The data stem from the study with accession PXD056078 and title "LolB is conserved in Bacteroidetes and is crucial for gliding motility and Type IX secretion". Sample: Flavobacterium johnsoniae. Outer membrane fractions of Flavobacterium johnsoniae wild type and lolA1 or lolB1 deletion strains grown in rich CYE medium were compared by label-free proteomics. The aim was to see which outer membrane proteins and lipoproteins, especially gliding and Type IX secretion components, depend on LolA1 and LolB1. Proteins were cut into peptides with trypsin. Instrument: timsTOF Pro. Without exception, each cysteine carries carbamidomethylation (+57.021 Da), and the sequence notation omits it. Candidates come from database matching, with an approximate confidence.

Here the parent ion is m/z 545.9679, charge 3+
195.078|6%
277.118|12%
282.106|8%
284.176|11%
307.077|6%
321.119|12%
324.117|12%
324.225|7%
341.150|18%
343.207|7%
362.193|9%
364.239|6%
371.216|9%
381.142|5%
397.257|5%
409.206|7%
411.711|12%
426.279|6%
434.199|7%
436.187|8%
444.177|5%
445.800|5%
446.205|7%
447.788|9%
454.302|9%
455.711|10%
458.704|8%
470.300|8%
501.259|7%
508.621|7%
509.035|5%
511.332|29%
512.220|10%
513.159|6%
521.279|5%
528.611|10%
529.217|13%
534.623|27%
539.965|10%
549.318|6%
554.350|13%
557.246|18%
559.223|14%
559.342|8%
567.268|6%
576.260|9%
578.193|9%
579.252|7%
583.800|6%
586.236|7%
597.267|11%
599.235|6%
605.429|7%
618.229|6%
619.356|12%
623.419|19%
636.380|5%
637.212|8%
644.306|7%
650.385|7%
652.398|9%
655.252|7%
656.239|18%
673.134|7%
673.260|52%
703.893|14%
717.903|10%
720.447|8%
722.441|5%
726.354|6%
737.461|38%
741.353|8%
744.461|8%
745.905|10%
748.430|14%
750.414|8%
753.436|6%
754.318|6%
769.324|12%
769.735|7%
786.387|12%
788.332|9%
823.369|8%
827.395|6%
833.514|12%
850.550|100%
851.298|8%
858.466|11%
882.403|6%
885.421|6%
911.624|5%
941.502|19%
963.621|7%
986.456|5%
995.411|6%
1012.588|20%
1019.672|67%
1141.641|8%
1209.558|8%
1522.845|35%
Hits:
  NPEGMSGIINIILHK	99%
Elemental formula: C72H122N20O21S; Calculated monoisotopic mass: 1634.8814 Da; Intensity explained: 34%; Cleavages seen: 8 of 14; Specificity: one end was not made by the enzyme; Order taken from the database: N1-E3, G4-M5, S6-G7, H14-K15
What each peak is:
195.078 → b2-NH3
284.176 → y2
324.117 → b3-NH3
341.150 → b3
381.142 → b4-NH3
397.257 → y3
454.302 → IINI internal
529.217 → b5
539.965 → prec-H2O+++
554.350 → y10++
623.419 → y5
655.252 → b7-H2O
656.239 → b7-NH3
673.260 → b7
703.893 → y13-H2O++
720.447 → y6-NH3
737.461 → y6
769.324 → b8-NH3
833.514 → y7-NH3
850.550 → y7
882.403 → b9-NH3
963.621 → y8